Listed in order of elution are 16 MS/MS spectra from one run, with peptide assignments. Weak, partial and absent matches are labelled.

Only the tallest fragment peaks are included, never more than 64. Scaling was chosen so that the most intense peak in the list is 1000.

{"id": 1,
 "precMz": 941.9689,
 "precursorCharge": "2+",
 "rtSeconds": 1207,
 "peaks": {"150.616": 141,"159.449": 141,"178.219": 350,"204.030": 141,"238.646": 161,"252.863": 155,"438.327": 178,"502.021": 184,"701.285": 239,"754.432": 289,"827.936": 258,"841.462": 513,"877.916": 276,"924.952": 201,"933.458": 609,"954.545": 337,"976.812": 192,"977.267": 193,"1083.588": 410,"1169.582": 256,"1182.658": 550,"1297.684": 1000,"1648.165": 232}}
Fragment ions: [(754.432, "y6"), (841.462, "y7 +S"), (954.545, "y8 +L"), (1083.588, "y9 +E"), (1182.658, "y10 +V"), (1297.684, "y11 +D"), (701.285, "b6"), (933.458, "parent-NH3(2+)")]
Top hit: NDNNKDVELSHTVNRK (90%)
Monoisotopic mass: 1881.9293 Da
Order not shown by the fragments: N1-K5, H11-K16

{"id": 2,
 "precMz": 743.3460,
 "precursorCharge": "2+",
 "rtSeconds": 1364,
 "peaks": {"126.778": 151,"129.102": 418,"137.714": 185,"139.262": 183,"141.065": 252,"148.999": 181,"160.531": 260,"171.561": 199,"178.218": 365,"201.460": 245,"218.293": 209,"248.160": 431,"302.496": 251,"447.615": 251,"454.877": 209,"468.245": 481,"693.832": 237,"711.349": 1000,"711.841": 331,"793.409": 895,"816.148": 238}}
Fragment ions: [(248.160, "y2 +TK"), (468.245, "y4 +GY"), (793.409, "y7 +PLD"), (129.102, "y1-H2O"), (141.065, "b2-CH4SO"), (711.349, "parent-CH4SO(2+)")]
Top hit: GM[+15.9949]GSSEKPLDGYTK (60%)

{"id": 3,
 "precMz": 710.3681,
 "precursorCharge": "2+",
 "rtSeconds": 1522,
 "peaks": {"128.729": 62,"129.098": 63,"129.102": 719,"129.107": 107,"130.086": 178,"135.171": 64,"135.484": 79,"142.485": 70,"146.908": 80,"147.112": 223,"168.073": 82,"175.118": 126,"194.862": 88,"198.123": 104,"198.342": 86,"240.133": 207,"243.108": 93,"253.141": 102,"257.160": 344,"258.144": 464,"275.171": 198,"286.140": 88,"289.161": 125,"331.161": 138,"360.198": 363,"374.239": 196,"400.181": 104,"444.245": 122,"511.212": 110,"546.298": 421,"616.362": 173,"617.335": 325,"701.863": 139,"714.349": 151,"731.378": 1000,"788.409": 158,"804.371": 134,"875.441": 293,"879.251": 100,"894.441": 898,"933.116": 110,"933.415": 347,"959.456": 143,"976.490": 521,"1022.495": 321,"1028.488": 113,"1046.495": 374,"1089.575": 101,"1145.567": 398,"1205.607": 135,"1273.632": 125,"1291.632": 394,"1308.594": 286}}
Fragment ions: [(147.112, "y1 +K"), (275.171, "y2 +Q"), (374.239, "y3 +V"), (616.362, "y5 +EL"), (788.409, "y7 +GD"), (875.441, "y8 +S"), (976.490, "y9 +T"), (1089.575, "y10 +I"), (1291.632, "y12 +SD"), (331.161, "b3 +KSD"), (444.245, "b4 +I"), (804.371, "b8"), (933.415, "b9 +E"), (1046.495, "b10 +L"), (1145.567, "b11 +V"), (1273.632, "b12 +Q"), (129.102, "y1-H2O"), (130.086, "y1-NH3"), (257.160, "y2-H2O"), (258.144, "y2-NH3"), (959.456, "y9-NH3"), (198.123, "b2-H2O"), (1028.488, "b10-H2O"), (701.863, "parent-NH3(2+)")]
Top hit: KSDITSGDELVQK (99%)
Monoisotopic mass: 1418.7253 Da
Order not shown by the fragments: S2-D3, G7-D8
Likely co-fragmented peptide: IGDNQYNASVANR (2+, m/z 711.34): y1 175.118, b3 286.140, y2 289.161, y3 360.198, b4 400.181, y5 546.298, y6 617.335, y7 731.378, y8 894.441, y9 1022.495, y12 1308.594

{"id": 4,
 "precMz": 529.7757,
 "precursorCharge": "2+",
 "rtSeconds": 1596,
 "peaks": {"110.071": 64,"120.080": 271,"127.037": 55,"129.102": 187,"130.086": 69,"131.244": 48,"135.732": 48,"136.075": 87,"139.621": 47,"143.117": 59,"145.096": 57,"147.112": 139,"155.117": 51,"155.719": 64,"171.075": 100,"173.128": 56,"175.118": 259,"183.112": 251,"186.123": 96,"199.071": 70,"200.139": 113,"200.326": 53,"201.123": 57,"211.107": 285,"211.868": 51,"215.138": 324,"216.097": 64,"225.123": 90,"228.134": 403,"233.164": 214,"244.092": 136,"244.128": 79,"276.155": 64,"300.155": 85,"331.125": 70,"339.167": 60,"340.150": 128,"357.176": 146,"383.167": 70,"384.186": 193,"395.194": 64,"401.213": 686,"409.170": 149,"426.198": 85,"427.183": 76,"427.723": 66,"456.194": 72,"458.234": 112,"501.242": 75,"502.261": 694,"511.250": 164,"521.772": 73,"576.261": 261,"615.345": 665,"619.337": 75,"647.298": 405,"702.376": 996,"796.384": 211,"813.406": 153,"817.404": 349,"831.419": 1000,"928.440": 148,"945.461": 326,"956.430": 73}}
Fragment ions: [(175.118, "y1 +R"), (401.213, "y3 +PE"), (502.261, "y4 +T"), (615.345, "y5 +L"), (702.376, "y6 +S"), (831.419, "y7 +E"), (945.461, "y8 +N"), (228.134, "b2 +LN"), (357.176, "b3 +E"), (384.186, "y3-NH3"), (813.406, "y7-H2O"), (928.440, "y8-NH3"), (211.107, "b2-NH3"), (339.167, "b3-H2O"), (340.150, "b3-NH3"), (426.198, "b4-H2O"), (427.183, "b4-NH3"), (200.139, "a2"), (173.128, "int(SL-CO)"), (183.112, "int(SL-H2O)"), (201.123, "int(SL)"), (215.138, "int(LT)"), (216.097, "int(NE-CO)"), (244.092, "int(NE)"), (331.125, "int(NES)")]
Top hit: LNESLTPER (99%)
Monoisotopic mass: 1057.5404 Da
Order not shown by the fragments: P7-E8

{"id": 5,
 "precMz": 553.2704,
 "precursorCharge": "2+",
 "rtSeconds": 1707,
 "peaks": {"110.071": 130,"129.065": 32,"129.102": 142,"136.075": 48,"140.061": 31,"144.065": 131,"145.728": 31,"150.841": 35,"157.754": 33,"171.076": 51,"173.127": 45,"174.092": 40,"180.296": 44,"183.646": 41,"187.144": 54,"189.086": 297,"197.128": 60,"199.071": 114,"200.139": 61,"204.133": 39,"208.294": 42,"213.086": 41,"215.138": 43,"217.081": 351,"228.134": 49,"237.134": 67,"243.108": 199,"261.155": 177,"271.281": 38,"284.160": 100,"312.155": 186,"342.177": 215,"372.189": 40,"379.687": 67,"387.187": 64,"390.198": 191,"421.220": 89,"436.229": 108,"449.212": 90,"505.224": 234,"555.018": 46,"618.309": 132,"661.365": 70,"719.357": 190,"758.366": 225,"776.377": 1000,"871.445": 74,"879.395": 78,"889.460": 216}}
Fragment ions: [(204.133, "y2 +GK"), (261.155, "y3 +G"), (390.198, "y4 +E"), (505.224, "y5 +D"), (618.309, "y6 +I"), (719.357, "y7 +T"), (776.377, "y8 +G"), (889.460, "y9 +I"), (217.081, "b2 +DT"), (387.187, "b4 +IG"), (129.102, "y1-H2O"), (372.189, "y4-H2O"), (758.366, "y8-H2O"), (379.687, "y8-H2O(2+)"), (871.445, "y9-H2O"), (436.229, "y9-H2O(2+)"), (199.071, "b2-H2O"), (312.155, "b3-H2O"), (189.086, "a2"), (187.144, "int(TI-CO)"), (197.128, "int(TI-H2O)"), (215.138, "int(TI)")]
Top hit: DTIGTIDEGGK (99%)
Monoisotopic mass: 1104.5299 Da
Order not shown by the fragments: D1-T2, G10-K11

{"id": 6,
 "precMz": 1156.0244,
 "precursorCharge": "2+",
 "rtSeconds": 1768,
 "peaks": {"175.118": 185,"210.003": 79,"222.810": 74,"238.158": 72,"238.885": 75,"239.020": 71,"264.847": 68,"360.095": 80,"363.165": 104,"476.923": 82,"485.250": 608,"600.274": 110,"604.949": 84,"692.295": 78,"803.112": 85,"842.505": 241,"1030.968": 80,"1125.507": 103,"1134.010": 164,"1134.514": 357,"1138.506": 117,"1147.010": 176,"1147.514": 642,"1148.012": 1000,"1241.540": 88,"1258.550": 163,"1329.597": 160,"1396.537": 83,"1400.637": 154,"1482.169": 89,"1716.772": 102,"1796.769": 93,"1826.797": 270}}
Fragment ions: [(175.118, "y1 +R"), (485.250, "y3 +YF"), (600.274, "y4 +D"), (363.165, "b3 +YAQ"), (692.295, "b6 +TNN"), (1826.797, "b16"), (1258.550, "y9-NH3"), (1329.597, "y10-NH3"), (1400.637, "y11-NH3"), (1716.772, "y14-NH3"), (1147.010, "parent-H2O(2+)"), (1147.514, "parent-NH3(2+)"), (1148.012, "parent-NH3(2+) iso1")]
Top hit: YAQTNNTTAANNQYRDYFR (90%)
Monoisotopic mass: 2310.0414 Da
Order not shown by the fragments: Y1-Q3, T4-N6, T7-R15, Y17-F18

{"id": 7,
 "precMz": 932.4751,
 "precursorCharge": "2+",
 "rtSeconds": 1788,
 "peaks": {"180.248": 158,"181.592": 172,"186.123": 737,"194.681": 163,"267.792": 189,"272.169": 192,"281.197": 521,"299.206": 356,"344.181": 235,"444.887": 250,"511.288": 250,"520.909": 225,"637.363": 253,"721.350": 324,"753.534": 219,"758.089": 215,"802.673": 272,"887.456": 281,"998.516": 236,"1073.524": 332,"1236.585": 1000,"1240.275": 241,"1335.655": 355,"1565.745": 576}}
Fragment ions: [(637.363, "y5"), (887.456, "y7 +SY"), (1073.524, "y9 +AD"), (1236.585, "y10 +Y"), (1335.655, "y11 +V"), (1565.745, "y13 +TE"), (186.123, "b2 +GK"), (299.206, "b3 +I"), (281.197, "b3-H2O"), (511.288, "b5-H2O"), (344.181, "int(ITE)")]
Top hit: GKITEVYADSYFNTKK (90%)
Monoisotopic mass: 1862.9414 Da
Order not shown by the fragments: G1-K2, T4-E5, A8-D9, S10-Y11, F12-K16

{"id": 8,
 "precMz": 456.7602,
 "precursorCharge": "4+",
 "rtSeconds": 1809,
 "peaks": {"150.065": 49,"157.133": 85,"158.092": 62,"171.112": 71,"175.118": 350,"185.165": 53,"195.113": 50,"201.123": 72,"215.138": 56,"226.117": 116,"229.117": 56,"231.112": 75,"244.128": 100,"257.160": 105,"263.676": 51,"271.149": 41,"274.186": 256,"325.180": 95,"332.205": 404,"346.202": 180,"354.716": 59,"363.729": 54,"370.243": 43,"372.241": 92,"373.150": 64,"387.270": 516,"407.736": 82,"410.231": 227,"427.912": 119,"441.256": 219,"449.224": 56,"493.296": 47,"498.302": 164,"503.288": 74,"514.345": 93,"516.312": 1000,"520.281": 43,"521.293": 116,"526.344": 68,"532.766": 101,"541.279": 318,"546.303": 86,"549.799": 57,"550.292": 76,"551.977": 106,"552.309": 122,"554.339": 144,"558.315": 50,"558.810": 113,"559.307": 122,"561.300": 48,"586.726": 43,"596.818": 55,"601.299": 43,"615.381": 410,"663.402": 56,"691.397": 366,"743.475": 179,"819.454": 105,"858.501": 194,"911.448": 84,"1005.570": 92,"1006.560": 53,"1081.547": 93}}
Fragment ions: [(175.118, "y1 +R"), (274.186, "y2 +V"), (387.270, "y3 +I"), (516.312, "y4 +E"), (615.381, "y5 +V"), (743.475, "y6 +K"), (372.241, "y6(2+)"), (858.501, "y7 +D"), (1005.570, "y8 +F"), (503.288, "y8(2+)"), (551.977, "y13(3+)"), (171.112, "b2 +GL"), (441.256, "b4 +NR"), (554.339, "b5 +L"), (691.397, "b6 +H"), (346.202, "b6(2+)"), (819.454, "b7 +Q"), (410.231, "b7(2+)"), (1081.547, "b9 +FD"), (541.279, "b9(2+)"), (158.092, "y1-NH3"), (370.243, "y3-NH3"), (498.302, "y4-H2O"), (363.729, "y6-NH3(2+)"), (558.315, "y9-H2O(2+)"), (532.766, "b9-NH3(2+)"), (596.818, "b10-NH3(2+)"), (257.160, "a3"), (526.344, "a5"), (663.402, "a6"), (201.123, "int(VE-CO)"), (229.117, "int(VE)"), (244.128, "int(DK)"), (271.149, "int(NR)"), (521.293, "int(NRLH)"), (552.309, "y13(3+) iso1")]
Top hit: GLNRLHQFDKVEIVR (99%)
Monoisotopic mass: 1823.0166 Da
Order not shown by the fragments: G1-L2, N3-R4

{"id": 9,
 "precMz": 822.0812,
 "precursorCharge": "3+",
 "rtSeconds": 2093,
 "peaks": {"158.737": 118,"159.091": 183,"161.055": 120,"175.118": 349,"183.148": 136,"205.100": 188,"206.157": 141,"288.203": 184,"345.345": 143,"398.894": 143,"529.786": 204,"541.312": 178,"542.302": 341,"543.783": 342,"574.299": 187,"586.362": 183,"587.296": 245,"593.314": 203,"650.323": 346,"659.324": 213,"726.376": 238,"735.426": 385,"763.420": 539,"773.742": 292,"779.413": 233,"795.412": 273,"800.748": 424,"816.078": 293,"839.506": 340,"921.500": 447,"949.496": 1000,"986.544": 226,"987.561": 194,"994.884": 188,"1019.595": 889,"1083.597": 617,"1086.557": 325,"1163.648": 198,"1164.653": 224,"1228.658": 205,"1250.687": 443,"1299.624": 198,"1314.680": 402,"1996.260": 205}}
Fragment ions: [(175.118, "y1 +R"), (288.203, "y2 +I"), (586.362, "y5 +INA"), (574.299, "y10(2+)"), (593.314, "b5"), (763.420, "b7 +GI"), (949.496, "b8 +W"), (1086.557, "b9 +H"), (543.783, "b9(2+)"), (587.296, "b10(2+) +S"), (659.324, "b12(2+) +GS"), (839.506, "y8-CH4SO"), (986.544, "y9-CH4SO"), (1083.597, "y10-CH4SO"), (542.302, "y10-CH4SO(2+)"), (1314.680, "y13-CH4SO"), (1299.624, "b12-H2O"), (650.323, "b12-H2O(2+)"), (735.426, "a7"), (921.500, "a8"), (800.748, "parent-CH4SO(3+)"), (816.078, "parent-H2O(3+)"), (159.091, "imm(W)")]
Top hit: GHRLEGIWHSGSPM[+15.9949]GM[+15.9949]IINAIR (90%)
Monoisotopic mass: 2463.2264 Da
Order not shown by the fragments: G1-E5, G6-I7, G11-S12, P13-I17, I18-A20

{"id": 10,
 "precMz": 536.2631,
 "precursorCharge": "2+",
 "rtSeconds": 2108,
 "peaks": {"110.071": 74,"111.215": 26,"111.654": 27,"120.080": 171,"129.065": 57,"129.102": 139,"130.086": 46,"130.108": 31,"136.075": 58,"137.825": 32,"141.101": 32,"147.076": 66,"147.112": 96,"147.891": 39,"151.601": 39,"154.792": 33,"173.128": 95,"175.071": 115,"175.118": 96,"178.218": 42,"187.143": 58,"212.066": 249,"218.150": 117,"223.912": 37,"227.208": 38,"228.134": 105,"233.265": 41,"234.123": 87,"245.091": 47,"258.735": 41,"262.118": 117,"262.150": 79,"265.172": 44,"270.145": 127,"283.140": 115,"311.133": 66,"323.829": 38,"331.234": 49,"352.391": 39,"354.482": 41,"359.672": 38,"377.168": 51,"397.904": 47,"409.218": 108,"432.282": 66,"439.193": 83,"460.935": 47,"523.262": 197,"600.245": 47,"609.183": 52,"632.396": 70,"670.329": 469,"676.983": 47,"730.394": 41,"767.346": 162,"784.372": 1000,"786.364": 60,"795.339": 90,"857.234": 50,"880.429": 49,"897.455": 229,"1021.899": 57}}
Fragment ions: [(175.118, "y1 +R"), (262.150, "y2 +S"), (409.218, "y3 +F"), (523.262, "y4 +N"), (670.329, "y5 +F"), (784.372, "y6 +N"), (897.455, "y7 +I"), (175.071, "b2 +SS"), (767.346, "y6-NH3"), (880.429, "y7-NH3"), (270.145, "b3-H2O"), (147.076, "a2"), (228.134, "int(IN)"), (234.123, "int(NF-CO)"), (262.118, "int(NF)"), (120.080, "imm(F)")]
Top hit: SSINFNFSR (99%)
Monoisotopic mass: 1070.5145 Da
Order not shown by the fragments: none

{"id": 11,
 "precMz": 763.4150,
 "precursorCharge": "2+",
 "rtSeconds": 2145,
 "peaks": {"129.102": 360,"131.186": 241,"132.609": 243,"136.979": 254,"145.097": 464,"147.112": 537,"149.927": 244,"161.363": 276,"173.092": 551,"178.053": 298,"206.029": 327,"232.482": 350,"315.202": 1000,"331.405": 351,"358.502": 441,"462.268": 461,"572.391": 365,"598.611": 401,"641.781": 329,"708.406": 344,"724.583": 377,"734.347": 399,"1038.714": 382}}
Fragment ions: [(147.112, "y1 +K"), (315.202, "y3 +PA"), (462.268, "y4 +F"), (708.406, "y6 +FV"), (173.092, "b2 +TA"), (129.102, "y1-H2O"), (145.097, "a2")]
Top hit: TASSTELKFVFPAK (90%)
Monoisotopic mass: 1524.8188 Da
Order not shown by the fragments: T1-A2, S3-K8, F9-V10, P12-A13

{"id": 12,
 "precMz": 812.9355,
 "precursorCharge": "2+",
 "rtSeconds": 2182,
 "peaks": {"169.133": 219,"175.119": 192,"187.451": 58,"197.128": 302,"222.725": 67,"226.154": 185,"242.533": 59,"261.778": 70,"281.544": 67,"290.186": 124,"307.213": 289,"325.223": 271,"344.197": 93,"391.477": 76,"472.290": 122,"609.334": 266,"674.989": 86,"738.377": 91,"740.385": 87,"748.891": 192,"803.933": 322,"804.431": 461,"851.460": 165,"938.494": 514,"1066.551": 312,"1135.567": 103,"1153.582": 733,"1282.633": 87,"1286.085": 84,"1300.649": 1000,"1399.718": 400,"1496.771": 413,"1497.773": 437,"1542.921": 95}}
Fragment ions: [(175.119, "y1 +R"), (609.334, "y5"), (738.377, "y6 +E"), (851.460, "y7 +L"), (938.494, "y8 +S"), (1066.551, "y9 +Q"), (1153.582, "y10 +S"), (1300.649, "y11 +F"), (1399.718, "y12 +V"), (1496.771, "y13 +P"), (748.891, "y13(2+)"), (226.154, "b2 +KP"), (325.223, "b3 +V"), (472.290, "b4 +F"), (1135.567, "y10-H2O"), (1282.633, "y11-H2O"), (307.213, "b3-H2O"), (803.933, "parent-H2O(2+)"), (804.431, "parent-NH3(2+)"), (169.133, "int(PV-CO)"), (197.128, "int(PV)"), (344.197, "int(PVF)"), (1497.773, "y13 iso1")]
Top hit: KPVFSQSLESFTVR (99%)
Monoisotopic mass: 1623.8621 Da
Order not shown by the fragments: S10-V13

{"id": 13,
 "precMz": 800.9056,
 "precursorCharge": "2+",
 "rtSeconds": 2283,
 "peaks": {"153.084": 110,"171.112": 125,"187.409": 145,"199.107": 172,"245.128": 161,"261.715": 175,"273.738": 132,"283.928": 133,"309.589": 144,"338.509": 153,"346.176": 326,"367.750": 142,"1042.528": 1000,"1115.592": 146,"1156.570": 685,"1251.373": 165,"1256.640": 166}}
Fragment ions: [(1042.528, "y9"), (1156.570, "y10 +N"), (199.107, "b2 +TP"), (346.176, "b3 +F"), (171.112, "a2"), (245.128, "int(PF)")]
Top hit: TPFVNPSDNLNLNR (90%)
Monoisotopic mass: 1599.8005 Da
Order not shown by the fragments: T1-P2, P6-R14

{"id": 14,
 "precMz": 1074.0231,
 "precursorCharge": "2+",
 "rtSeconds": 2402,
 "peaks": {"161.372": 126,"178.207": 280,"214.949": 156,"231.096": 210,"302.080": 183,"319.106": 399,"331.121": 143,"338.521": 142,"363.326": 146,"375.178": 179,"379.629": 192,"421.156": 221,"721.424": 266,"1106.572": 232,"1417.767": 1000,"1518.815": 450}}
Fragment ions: [(721.424, "y6"), (1417.767, "y12"), (1518.815, "y13 +T"), (319.106, "b3 +GNM[+15.9949]"), (302.080, "b3-NH3")]
Top hit: GNM[+15.9949]FYTPTIQEQIDAFKK (90%)
Monoisotopic mass: 2146.0405 Da
Order not shown by the fragments: G1-M3, F4-Y5, P7-Q12, I13-K18

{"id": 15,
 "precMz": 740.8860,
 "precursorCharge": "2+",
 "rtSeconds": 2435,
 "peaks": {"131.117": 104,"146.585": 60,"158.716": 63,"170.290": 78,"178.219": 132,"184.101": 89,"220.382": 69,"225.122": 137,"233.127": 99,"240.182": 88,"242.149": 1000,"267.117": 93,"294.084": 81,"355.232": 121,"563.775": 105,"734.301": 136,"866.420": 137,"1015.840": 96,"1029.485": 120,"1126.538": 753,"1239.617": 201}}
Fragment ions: [(866.420, "y7"), (1029.485, "y8 +Y"), (1126.538, "y9 +P"), (563.775, "y9(2+)"), (1239.617, "y10 +L"), (242.149, "b2 +IQ"), (355.232, "b3 +L"), (225.122, "b2-NH3"), (734.301, "int(PYSQEE)")]
Top hit: IQLPYSQEEVFK (90%)
Monoisotopic mass: 1479.7609 Da
Order not shown by the fragments: I1-Q2, S6-K12

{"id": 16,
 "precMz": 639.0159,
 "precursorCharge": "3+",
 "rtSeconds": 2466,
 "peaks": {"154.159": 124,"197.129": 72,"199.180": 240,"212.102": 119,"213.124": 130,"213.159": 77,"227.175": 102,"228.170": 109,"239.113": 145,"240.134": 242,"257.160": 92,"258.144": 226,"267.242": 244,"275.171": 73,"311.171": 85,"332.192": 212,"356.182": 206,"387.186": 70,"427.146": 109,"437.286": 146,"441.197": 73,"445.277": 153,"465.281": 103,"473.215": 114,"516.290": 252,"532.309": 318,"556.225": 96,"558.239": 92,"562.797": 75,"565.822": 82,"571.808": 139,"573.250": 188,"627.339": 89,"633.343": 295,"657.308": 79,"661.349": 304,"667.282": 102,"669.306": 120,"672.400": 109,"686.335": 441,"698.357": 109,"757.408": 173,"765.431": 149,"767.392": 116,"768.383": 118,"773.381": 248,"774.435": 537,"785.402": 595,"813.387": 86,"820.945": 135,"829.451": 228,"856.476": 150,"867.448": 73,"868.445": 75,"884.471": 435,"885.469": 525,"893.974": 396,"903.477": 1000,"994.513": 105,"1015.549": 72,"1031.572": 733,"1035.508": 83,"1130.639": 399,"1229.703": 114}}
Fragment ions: [(275.171, "y2 +QK"), (332.192, "y3 +G"), (445.277, "y4 +L"), (532.309, "y5 +S"), (661.349, "y6 +E"), (774.435, "y7 +I"), (903.477, "y8 +E"), (1031.572, "y9 +K"), (516.290, "y9(2+)"), (1130.639, "y10 +V"), (565.822, "y10(2+)"), (1229.703, "y11 +V"), (829.451, "y15(2+)"), (893.974, "y16(2+) +E"), (258.144, "b2 +KE"), (387.186, "b3 +E"), (573.250, "b5 +AD"), (686.335, "b6 +L"), (785.402, "b7 +V"), (884.471, "b8 +V"), (820.945, "b15(2+)"), (257.160, "y2-H2O"), (757.408, "y7-NH3"), (885.469, "y8-H2O"), (240.134, "b2-H2O"), (441.197, "b4-NH3"), (556.225, "b5-NH3"), (669.306, "b6-NH3"), (767.392, "b7-H2O"), (768.383, "b7-NH3"), (867.448, "b8-NH3"), (562.797, "b10-NH3(2+)"), (856.476, "a8"), (633.343, "parent-NH3(3+)"), (213.159, "int(LV)"), (228.170, "int(VK)"), (868.445, "b8-NH3 iso1")]
Top hit: KEEADLVVKEIESLGQK (99%)
Monoisotopic mass: 1914.0310 Da
Order not shown by the fragments: A4-D5, Q16-K17

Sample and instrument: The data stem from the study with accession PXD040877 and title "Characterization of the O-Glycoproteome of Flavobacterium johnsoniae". Origin (species): Flavobacterium johnsoniae UW101. Experimental condition: strain: UW101; extract: SDS-PAGE gel bands, trypsin digest. Proteins were digested with trypsin. Analysis was carried out on Orbitrap Fusion Lumos.